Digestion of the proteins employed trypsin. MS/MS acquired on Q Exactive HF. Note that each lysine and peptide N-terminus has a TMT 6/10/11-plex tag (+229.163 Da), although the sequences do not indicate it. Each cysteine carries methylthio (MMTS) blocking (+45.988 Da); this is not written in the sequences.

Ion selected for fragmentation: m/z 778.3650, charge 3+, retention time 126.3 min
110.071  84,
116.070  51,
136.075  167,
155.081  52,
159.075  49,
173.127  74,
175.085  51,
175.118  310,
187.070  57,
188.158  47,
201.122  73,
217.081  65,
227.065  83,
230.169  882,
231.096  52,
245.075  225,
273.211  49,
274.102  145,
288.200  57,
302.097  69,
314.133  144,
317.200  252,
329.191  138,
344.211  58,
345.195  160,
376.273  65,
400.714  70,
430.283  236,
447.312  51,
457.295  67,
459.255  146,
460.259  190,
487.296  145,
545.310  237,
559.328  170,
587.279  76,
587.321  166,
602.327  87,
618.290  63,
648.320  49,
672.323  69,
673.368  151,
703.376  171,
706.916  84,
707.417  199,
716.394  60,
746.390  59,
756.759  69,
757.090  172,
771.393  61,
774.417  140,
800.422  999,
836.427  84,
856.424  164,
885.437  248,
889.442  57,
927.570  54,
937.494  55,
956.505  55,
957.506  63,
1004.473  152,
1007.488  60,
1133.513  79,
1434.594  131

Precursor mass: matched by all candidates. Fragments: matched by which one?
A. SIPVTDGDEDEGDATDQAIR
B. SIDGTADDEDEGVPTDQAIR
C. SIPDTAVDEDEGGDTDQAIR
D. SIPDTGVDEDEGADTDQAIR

B, peptide SIDGTADDEDEGVPTDQAIR.

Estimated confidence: very strong, 99%
Fragment annotation:
175.118  y1
230.169  whole tag
274.102  internal DGT
288.200  y2
302.097  internal ADD
314.133  internal PTD
317.200  b1
400.714  y7^2
430.283  b2
487.296  y4
545.310  b3
602.327  b4
703.376  b5
774.417  b6
800.422  y7
889.442  b7
956.505  y9
957.506  y9 M+1
1004.473  b8
1133.513  b9
1434.594  b12